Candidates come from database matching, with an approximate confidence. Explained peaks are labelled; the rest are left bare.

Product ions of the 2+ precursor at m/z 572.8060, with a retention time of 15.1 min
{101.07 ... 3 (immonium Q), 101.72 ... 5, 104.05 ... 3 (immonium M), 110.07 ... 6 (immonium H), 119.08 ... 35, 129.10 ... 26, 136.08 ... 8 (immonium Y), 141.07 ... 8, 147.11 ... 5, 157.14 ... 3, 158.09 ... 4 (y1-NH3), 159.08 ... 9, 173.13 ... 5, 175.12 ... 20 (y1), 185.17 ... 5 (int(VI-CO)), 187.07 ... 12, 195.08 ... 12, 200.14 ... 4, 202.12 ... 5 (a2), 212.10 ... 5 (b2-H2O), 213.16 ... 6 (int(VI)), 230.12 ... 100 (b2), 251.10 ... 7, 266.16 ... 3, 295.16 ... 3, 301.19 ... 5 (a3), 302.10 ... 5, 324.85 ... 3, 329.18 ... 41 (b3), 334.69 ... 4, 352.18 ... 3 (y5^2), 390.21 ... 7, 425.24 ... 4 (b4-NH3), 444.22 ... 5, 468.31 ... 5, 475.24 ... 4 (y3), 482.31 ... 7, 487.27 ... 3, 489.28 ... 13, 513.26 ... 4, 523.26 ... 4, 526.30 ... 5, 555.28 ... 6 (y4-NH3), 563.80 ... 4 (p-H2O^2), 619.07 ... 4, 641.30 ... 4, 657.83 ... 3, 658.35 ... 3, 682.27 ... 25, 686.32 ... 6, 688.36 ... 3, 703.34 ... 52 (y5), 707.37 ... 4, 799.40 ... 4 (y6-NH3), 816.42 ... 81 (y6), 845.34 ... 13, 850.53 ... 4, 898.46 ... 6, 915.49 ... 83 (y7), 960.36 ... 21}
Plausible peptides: {"TQVIMPYHR": "99%"}
Modifications: none
Monoisotopic mass: 1143.5859 Da
Error: +10.1 ppm
Share of listed intensity explained: 61%
Backbone bonds with an ion: 5 of 8
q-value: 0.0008
Protein match: Adenylosuccinate synthetase (purA, A0A4P6HPE7)
Neutral mass: 1143.597 Da
Residues the ladder does not order: T1-Q2, M5-P6, Y7-H8

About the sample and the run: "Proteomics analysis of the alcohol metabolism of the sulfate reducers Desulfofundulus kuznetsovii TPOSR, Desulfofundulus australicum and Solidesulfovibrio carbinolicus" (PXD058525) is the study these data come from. Sample details: material: cells; genotype: wild type; treatment: electron donor: ethanol; dose: 20 mM; medium: sulfate basal medium with cobalt and vitamin B12; time: mid-exponential phase. The sample was digested using trypsin. Instrument and fragmentation method: Orbitrap Exploris 480, HCD.